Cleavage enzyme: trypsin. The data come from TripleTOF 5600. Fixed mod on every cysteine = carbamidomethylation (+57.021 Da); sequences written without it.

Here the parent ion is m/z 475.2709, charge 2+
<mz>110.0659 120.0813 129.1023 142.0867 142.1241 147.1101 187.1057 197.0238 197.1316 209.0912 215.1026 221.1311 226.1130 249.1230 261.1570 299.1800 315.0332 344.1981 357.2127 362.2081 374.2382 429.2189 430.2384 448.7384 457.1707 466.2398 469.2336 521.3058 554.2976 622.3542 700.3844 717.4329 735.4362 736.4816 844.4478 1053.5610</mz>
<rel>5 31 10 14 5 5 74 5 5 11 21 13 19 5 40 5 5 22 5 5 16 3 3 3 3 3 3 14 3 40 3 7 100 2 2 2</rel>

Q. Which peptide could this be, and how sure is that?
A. DVLTFLNK
Probability: 99%

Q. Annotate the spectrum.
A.
147.1101: y1
261.1570: y2
374.2382: y3
521.3058: y4
622.3542: y5
735.4362: y6
215.1026: b2
129.1023: y1-H2O
357.2127: y3-NH3
717.4329: y6-H2O
187.1057: a2
249.1230: int. TF
344.1981: int. LTF-H2O
362.2081: int. LTF
120.0813: immonium F

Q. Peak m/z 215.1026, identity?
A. The ion at m/z 215.1026 is b2, corresponding to the first 2 residues (DV), charge 1+.

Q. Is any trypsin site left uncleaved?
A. Missed cleavages: none.